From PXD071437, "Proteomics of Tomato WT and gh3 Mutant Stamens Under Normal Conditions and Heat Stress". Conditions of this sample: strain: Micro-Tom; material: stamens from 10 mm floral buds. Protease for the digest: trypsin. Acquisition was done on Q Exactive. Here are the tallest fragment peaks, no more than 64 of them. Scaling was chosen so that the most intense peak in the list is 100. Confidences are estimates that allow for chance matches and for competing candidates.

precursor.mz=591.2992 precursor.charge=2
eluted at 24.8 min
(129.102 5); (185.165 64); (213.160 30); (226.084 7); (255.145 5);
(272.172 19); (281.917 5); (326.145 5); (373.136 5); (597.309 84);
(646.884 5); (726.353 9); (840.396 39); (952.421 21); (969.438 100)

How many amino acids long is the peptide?
Its length is 10 residues.

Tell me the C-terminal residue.
R = arginine.

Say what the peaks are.
272.172 [y2 +PR], 597.309 [y5 +PNN], 726.353 [y6 +E], 840.396 [y7 +N], 969.438 [y8 +E], 213.160 [b2 +VI], 255.145 [y2-17], 952.421 [y8-17], 185.165 [a2], 326.145 [int(PNN)], 373.136 [int(ENE)]

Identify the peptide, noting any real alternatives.
VIENEPNNPR
P(correct): 99%
Not ruled out: nothing close

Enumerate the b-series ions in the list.
b2.

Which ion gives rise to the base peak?
m/z 969.438 is identified as y8, representing the last 8 residues (ENEPNNPR), charge 1+.

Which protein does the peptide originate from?
Phospholipase D (LOC101253987, A0A3Q7FSS0), residues 65 to 74.